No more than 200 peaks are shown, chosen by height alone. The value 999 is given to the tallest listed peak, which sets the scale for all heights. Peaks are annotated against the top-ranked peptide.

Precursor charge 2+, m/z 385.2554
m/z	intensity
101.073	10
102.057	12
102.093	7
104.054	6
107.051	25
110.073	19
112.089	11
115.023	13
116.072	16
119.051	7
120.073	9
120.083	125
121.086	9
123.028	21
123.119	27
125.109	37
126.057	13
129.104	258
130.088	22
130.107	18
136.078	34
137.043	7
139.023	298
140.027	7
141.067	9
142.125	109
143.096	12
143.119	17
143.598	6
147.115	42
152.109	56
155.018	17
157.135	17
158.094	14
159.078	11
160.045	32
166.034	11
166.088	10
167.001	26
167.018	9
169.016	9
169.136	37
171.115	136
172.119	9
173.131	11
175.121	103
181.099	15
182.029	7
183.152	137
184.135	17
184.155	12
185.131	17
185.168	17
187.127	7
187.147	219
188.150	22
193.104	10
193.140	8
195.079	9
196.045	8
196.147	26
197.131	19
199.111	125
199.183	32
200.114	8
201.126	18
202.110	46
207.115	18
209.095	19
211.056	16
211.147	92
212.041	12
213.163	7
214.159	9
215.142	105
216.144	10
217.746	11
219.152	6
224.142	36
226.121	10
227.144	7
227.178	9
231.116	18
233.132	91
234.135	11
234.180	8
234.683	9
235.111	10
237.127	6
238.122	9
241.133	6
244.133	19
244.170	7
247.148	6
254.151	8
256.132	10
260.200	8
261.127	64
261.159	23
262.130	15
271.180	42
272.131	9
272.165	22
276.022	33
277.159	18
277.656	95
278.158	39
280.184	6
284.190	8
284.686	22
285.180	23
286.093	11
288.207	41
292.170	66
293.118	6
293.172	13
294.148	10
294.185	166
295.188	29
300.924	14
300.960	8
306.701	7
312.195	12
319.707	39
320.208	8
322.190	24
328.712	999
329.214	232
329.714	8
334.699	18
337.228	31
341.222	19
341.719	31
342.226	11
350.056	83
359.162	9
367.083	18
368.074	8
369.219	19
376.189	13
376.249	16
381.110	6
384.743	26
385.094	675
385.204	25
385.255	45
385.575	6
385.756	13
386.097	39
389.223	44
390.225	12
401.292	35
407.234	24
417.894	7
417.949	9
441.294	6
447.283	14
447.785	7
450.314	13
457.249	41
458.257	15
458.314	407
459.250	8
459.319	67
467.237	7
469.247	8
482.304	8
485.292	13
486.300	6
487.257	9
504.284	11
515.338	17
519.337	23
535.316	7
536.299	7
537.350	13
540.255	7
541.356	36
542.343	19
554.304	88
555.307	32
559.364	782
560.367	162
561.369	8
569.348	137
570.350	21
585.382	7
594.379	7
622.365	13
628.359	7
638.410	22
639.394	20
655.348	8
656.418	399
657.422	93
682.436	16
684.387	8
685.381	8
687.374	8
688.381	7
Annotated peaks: y1 +R (175.121); y2 +L (288.207); y3 +I (401.292); y4 +G (458.314); y5 +T (559.364); y5^2+ (280.184); y6 +P (656.418); y6^2+ (328.712); b2 +LP (211.147); b3 +T (312.195); b4 +G (369.219); b5 +I (482.304); y1-NH3 (158.094); y2-NH3 (271.180); y5-H2O (541.356); y5-NH3 (542.343); y6-H2O (638.410); y6-NH3 (639.394); y6-H2O^2+ (319.707); b3-H2O (294.185); a2 (183.152); a4 (341.222); prec-H2O^2+ (376.249); prec^2+ (385.255); int(TG-H2O) (141.067); int(GI-CO) (143.119); int(TG) (159.078); int(GI) (171.115); int(PT-H2O) (181.099); int(PT) (199.111); int(IL-CO) (199.183); int(IL) (227.178); int(PTG-H2O) (238.122); int(TGI-H2O) (254.151); int(PTG) (256.132); int(TGI) (272.165); Imm-R-NH3 (112.089); int(GI) M+1 (172.119); a2 M+1 (184.155); int(PT) M+1 (200.114); b3-H2O M+1 (295.188); y6-H2O^2+ M+1 (320.208); y6^2+ M+1 (329.214); y6^2+ M+2 (329.714); prec^2+ M+1 (385.756); y4 M+1 (459.319); y5 M+1 (560.367); y5 M+2 (561.369); y6 M+1 (657.422)
Call: LPTGILR, probability 99%
Formula: C35H64N10O9 | Error: +13.6 ppm | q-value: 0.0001

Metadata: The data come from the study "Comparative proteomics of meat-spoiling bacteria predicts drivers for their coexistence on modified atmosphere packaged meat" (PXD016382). enzyme=trypsin. Measured on Q Exactive HF-X (HCD).